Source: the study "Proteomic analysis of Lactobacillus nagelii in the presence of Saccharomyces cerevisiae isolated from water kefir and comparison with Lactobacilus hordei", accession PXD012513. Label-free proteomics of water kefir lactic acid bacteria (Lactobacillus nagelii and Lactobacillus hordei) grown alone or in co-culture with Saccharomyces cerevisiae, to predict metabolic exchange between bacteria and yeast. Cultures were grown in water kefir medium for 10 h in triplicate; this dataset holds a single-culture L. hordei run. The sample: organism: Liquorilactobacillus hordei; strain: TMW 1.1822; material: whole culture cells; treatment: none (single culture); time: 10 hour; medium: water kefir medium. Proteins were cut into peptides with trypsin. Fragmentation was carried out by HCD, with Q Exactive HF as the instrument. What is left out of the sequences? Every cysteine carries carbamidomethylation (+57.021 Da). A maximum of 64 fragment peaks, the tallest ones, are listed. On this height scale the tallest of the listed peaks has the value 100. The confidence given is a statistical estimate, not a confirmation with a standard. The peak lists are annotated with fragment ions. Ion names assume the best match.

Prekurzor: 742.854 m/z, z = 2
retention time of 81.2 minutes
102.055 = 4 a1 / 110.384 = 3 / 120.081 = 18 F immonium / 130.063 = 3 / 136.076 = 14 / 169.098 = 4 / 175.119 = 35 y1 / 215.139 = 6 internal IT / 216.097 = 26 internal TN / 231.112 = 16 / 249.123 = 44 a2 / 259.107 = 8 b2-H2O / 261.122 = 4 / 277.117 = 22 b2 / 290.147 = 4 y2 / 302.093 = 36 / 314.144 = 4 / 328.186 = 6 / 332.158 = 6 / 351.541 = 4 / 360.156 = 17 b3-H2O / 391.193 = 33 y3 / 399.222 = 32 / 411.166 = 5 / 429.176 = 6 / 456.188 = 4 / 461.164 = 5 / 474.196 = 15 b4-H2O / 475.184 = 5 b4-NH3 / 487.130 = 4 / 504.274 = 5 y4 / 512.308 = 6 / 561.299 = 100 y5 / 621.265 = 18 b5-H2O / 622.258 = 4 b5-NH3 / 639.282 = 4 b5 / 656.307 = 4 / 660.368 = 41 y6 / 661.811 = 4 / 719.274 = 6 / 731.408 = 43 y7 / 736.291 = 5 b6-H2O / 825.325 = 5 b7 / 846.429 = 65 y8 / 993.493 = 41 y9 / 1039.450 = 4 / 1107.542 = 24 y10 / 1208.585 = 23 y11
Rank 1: EFTNFDAVGITDR
P(correct): 0.99
Modified residues: none
Chemical formula: C65H97N17O23
Share of listed intensity explained: 77%
Cleavages seen: 11 of 12
Species: Liquorilactobacillus hordei
Precursor neutral mass: 1483.693 Da
Order taken from the database: E1-F2